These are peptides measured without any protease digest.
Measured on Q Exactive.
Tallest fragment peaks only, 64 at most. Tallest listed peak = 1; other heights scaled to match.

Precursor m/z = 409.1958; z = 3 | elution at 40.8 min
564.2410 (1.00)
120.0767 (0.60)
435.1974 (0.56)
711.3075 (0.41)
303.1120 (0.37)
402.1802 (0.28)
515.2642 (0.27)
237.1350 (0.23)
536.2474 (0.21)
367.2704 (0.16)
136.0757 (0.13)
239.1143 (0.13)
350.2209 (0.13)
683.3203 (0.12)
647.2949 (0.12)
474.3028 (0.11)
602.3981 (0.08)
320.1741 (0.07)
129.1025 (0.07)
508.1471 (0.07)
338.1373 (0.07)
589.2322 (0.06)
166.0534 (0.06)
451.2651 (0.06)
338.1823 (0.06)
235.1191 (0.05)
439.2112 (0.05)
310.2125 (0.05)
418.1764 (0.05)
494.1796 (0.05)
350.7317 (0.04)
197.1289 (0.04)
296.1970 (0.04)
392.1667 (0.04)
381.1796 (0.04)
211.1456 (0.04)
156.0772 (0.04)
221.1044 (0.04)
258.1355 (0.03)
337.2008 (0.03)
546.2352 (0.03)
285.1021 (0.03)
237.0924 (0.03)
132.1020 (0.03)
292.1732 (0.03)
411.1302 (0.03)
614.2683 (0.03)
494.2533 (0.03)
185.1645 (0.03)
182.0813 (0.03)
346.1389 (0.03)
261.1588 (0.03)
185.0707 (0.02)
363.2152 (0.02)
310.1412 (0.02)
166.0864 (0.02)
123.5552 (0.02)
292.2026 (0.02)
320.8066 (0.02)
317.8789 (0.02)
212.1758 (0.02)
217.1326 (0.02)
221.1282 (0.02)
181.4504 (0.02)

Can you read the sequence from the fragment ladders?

At charge 3+, a precursor m/z of 409.1958 gives a neutral mass of 1224.566 Da.

y ions read from the C-terminal end; the starting point is water plus a proton (19.018):
y1 166.0534: +147.0356 = M(+15.99)
y2 303.1120: +137.0586 = H
y3 402.1802: +99.0682 = V
y4 515.2642: +113.0840 = L/I
From the final y ion to the whole peptide (MH+): 710.31 = a gap, not read here

Take a proton (1.007) as the start and read the b series from the N-terminus:
b2 320.1741: +319.1668 = a gap that could be R + Y
b3 435.1974: +115.0233 = D
b4 564.2410: +129.0436 = E
b5 711.3075: +147.0665 = F

Sequence with mass gaps: <319.1668>DEFLVHM[+15.9949]. Read L as L or I.

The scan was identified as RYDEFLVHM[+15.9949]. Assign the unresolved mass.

319.1668 = RY (calculated 319.164)
Total: 1224.560 Da calculated, 1224.566 Da from the precursor.

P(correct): 0.99
Assigned peaks: 564.24 b4; 435.20 b3; 711.31 b5; 303.11 y2; 402.18 y3; 515.26 y4; 237.14 int(VH); 536.25 a4; 136.08 imm(Y); 239.11 y2-CH4SO; 350.22 int(LVH); 320.17 b2; 166.05 y1; 451.27 y4-CH4SO; 338.18 y3-CH4SO; 418.18 b3-NH3; 258.14 y4++; 546.24 b4-H2O; 285.10 y2-H2O; 292.17 a2; 261.16 int(FL)